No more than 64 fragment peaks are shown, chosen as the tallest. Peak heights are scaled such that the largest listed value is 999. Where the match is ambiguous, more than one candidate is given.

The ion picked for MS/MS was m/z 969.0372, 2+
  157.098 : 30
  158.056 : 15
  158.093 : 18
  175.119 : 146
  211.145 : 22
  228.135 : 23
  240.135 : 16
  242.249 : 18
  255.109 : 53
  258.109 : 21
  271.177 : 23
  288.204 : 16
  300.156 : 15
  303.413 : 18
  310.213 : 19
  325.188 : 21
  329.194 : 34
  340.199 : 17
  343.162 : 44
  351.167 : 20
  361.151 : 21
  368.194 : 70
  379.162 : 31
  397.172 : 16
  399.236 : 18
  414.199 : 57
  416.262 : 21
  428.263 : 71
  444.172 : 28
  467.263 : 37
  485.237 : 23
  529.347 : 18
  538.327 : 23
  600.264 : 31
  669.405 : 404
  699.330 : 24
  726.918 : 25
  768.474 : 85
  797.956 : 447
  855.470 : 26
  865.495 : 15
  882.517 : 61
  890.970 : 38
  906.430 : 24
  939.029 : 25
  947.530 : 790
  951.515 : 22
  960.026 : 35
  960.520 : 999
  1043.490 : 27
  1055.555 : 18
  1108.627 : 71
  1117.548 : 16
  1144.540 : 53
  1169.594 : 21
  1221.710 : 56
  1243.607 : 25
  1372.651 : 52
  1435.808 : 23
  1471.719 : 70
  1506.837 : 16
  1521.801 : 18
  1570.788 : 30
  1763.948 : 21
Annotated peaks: 157.098 [b1], 158.093 [y1-17], 175.119 [y1], 228.135 [b2], 240.135 [PAA internal], 258.109 [ADA internal], 271.177 [y2-17], 288.204 [y2], 343.162 [b3], 399.236 [y3-17], 414.199 [b4], 416.262 [y3], 485.237 [b5], 529.347 [y4], 600.264 [b6], 669.405 [y12^2+], 699.330 [b7], 726.918 [y13^2+], 768.474 [y7], 797.956 [y15^2+], 855.470 [y16^2+], 865.495 [y8-17], 882.517 [y8], 960.026 [parent-18^2+], 960.520 [parent-17^2+], 1055.555 [b10], 1108.627 [y10-17], 1169.594 [b11], 1221.710 [y11-17], 1435.808 [y13-17], 1506.837 [y14-17], 1521.801 [b15], 1763.948 [y17-17]
Shortlist:
- [Carbamyl]-LADAADVISRNPAALQLR: probable
Chemical formula: C82H141N27O27
Calculated monoisotopic mass: 1936.0490 Da
Share of listed intensity explained: 62%
Bond coverage: 13 of 17
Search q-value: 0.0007
Protein: Protein QmcA (NITINOP_1306, A0A0S4KSJ5)
Residues: 204-221
Species: Candidatus Nitrospira

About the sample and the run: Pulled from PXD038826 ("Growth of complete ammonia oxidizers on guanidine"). Species of origin: Candidatus Nitrospira inopinata. The proteins had been digested by trypsin. Fragment spectra were generated by HCD and measured on Q Exactive HF.